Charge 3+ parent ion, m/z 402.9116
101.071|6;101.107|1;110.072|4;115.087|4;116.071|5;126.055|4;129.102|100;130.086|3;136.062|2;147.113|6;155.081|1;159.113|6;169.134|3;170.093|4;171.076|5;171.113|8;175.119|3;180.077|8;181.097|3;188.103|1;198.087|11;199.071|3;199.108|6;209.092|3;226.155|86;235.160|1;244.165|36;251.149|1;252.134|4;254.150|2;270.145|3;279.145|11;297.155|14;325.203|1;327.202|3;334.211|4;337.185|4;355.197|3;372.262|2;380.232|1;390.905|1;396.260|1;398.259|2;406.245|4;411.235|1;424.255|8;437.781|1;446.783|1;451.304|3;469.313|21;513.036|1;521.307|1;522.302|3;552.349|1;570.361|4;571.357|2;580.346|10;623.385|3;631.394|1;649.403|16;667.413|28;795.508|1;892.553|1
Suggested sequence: QSVPKPTPKPK, very high, 99%
Explained intensity: 75%
Backbone bonds with an ion: 8 of 10
From protein: RNA polymerase II degradation factor 1 (NCU07282, Q7S985)
Residues: 241-251
Neutral mass: 1205.713 Da
Assigned peaks:
147.113,y1 +K
244.165,y2 +P
372.262,y3 +K
469.313,y4 +P
235.160,y4^2+
570.361,y5 +T
667.413,y6 +P
334.211,y6^2+
795.508,y7 +K
398.259,y7^2+
892.553,y8 +P
446.783,y8^2+
129.102,y1-H2O
130.086,y1-NH3
226.155,y2-H2O
451.304,y4-H2O
552.349,y5-H2O
649.403,y6-H2O
325.203,y6-H2O^2+
437.781,y8-H2O^2+
198.087,b2-H2O
199.071,b2-NH3
297.155,b3-H2O
522.302,b5-H2O
101.071,a1
188.103,a2
327.202,internal KPT
424.255,internal PKPT
521.307,internal PKPTP
101.107,imm. K

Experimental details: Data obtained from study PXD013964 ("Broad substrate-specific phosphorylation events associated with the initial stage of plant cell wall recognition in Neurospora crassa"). The analysed material came from Neurospora crassa. Experimental condition: strain: FGSC 2489; genotype: wild type; medium: Vogel's salts, pre-grown on 2% sucrose; treatment: glucomannodextrins; dose: 2 mM; time: 2 minute. Protease for the digest: trypsin. Source instrument: Q Exactive.